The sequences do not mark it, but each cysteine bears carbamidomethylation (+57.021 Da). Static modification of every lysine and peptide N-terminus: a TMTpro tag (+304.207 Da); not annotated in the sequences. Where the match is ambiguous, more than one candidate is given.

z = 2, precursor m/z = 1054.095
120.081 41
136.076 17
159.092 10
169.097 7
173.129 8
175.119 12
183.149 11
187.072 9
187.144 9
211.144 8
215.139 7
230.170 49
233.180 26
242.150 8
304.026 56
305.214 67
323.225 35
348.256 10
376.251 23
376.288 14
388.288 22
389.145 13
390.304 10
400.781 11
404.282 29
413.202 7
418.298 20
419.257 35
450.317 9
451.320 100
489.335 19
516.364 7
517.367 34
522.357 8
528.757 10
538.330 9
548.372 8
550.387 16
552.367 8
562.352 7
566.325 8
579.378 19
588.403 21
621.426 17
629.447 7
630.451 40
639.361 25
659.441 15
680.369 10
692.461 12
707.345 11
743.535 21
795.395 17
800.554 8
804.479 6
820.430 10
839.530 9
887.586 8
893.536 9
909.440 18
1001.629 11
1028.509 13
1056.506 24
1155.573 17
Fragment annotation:
m/z 120.081: F immonium
m/z 305.214: tag ion
m/z 419.257: b1
m/z 451.320: y1
m/z 538.330: a2
m/z 562.352: y2-NH3
m/z 566.325: b2
m/z 579.378: y2
m/z 680.369: b3
m/z 692.461: y3
m/z 795.395: b4
m/z 839.530: y4
m/z 909.440: b5
m/z 1028.509: a6
m/z 1056.506: b6
m/z 1155.573: b7
Peptide: NFNDNFVLFLQK
How sure: near certain
Next best: nothing close
Modifications: only the fixed ones
Formula: C87[13C]14H153N19[15N]4O25
Explained intensity: 35%
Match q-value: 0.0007
Protein match: Cytochrome P450 1A2 (Cyp1a2, P04799)
Protein positions: 254-265
Species: Rattus norvegicus
Neutral mass: 2106.175 Da

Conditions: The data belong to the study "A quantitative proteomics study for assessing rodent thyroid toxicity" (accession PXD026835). Sampled organism(s): Rattus norvegicus. Proteins were proteolysed with trypsin. The measurements used Q Exactive HF as the mass spectrometer and HCD for fragmentation.